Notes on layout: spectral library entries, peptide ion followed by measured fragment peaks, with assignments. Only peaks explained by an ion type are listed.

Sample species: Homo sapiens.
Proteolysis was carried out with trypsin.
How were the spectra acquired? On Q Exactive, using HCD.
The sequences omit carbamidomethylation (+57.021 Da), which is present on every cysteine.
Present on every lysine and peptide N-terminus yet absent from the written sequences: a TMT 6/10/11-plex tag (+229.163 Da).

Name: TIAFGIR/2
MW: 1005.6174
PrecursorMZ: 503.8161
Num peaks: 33
112.087 46 immonium R-NH3
120.081 434 immonium F
143.118 105 internal-GI-CO
158.092 328 y1-NH3
171.113 69 internal-GI
175.119 999 y1
185.129 34 internal-IA
205.097 43 internal-FG
230.170 571 whole tag
271.177 134 y2-NH3
276.135 70 internal-AFG
288.203 90 y2
303.224 115 a1
328.199 133 y3-NH3
331.219 252 b1
345.225 83 y3
389.220 82 internal-IAFG
416.308 111 a2
444.303 299 b2
475.267 182 y4-NH3
487.345 46 a3
492.294 171 y4
494.809 86 prec-H2O²⁺
515.340 716 b3
546.307 39 y5-NH3
563.332 233 y5
634.412 63 a4
659.392 36 y6-NH3
662.410 294 b4
676.416 218 y6
719.432 942 b5
804.523 67 a6
832.522 42 b6
Assignment confidence: almost certain, 99%

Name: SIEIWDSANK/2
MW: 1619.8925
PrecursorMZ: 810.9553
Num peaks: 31
159.091 42 immonium W
230.170 947 whole tag
289.207 91 a1
317.203 330 b1
376.277 289 y1
402.292 200 a2
412.276 37 b2-H2O
430.287 223 b2
490.320 164 y2
531.335 203 a3
559.330 999 b3
561.357 115 y3
630.381 26 y4-H2O
644.420 126 a4
648.390 494 y4
672.415 456 b4
746.391 43 y5-NH3
763.418 244 y5
801.952 45 prec-H2O²⁺
830.502 38 a5
858.495 92 b5
932.470 68 y6-NH3
949.496 321 y6
973.522 370 b6
1060.553 102 b7
1062.581 137 y7
1131.590 75 b8
1191.623 101 y8
1227.620 27 b9-H2O
1245.633 82 b9
1304.709 65 y9
Assignment confidence: almost certain, 99%

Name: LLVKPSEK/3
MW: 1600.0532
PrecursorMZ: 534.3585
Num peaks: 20
102.055 39 immonium E
230.170 999 whole tag
315.260 163 a1
343.255 350 b1
376.276 456 y1
428.345 51 a2
456.339 298 b2
456.837 319 b4²⁺
505.319 70 y2
523.835 178 y5²⁺
527.413 43 a3
548.879 37 b6²⁺
555.408 193 b3
570.419 45 internal-LVK
573.369 160 y6²⁺
592.351 89 y3
613.401 74 b7²⁺
629.912 296 y7²⁺
689.405 805 y4
1046.662 29 y5
Assignment confidence: almost certain, 99%

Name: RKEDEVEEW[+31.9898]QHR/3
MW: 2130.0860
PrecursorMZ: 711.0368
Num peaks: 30
110.071 300 immonium H
157.108 55 y1-H2O
158.092 114 y1-NH3
175.119 763 y1
230.170 501 whole tag
295.151 108 y2-NH3
312.178 128 y2
436.791 72 b3²⁺
440.238 70 y3
485.791 212 b4-NH3²⁺
494.304 961 b4²⁺
558.825 226 b5²⁺
608.361 71 b6²⁺
641.280 404 y4-NH3
658.308 123 y4
664.370 104 b7-NH3²⁺
672.882 146 b7²⁺
705.033 142 prec-H2O³⁺
705.362 999 prec-NH3³⁺
737.400 196 b8²⁺
787.348 108 y5
846.437 190 b9²⁺
873.418 90 y11²⁺
910.466 229 b10²⁺
916.393 84 y6
970.485 75 b11-NH3²⁺
1015.458 130 y7
1126.495 83 y8-H2O
1144.502 461 y8
1259.531 106 y9
Assignment confidence: highly likely, 90%

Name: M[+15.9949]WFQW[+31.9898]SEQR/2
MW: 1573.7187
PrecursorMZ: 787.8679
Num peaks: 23
101.071 73 immonium Q
120.081 80 immonium F
158.092 89 y1-NH3
159.092 90 immonium W
175.119 561 y1
230.170 999 whole tag
286.151 123 y2-NH3
303.178 631 y2
377.206 114 b1
432.220 59 y3
499.287 192 b2-CH4SO
519.252 79 y4
563.285 55 b2
646.356 175 b3-CH4SO
720.296 373 y5-NH3
737.322 46 y5
755.869 46 prec-CH4SO²⁺
774.417 148 b4-CH4SO
865.381 70 y6
992.483 57 b5-CH4SO
1012.447 96 y7
1198.528 106 y8
1208.558 78 b7-CH4SO
Assignment confidence: highly likely, 90%

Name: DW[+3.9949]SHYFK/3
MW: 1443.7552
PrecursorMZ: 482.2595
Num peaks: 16
110.071 661 immonium H
120.081 80 immonium F
136.076 527 immonium Y
230.170 559 whole tag
345.198 245 b1
371.180 37 b4-H2O²⁺
376.276 558 y1
380.185 192 b4²⁺
523.345 999 y2
535.272 304 b2
594.310 249 a3
604.294 157 b3-H2O
622.305 387 b3
686.409 559 y3
731.369 138 a4
759.364 148 b4
Assignment confidence: highly likely, 90%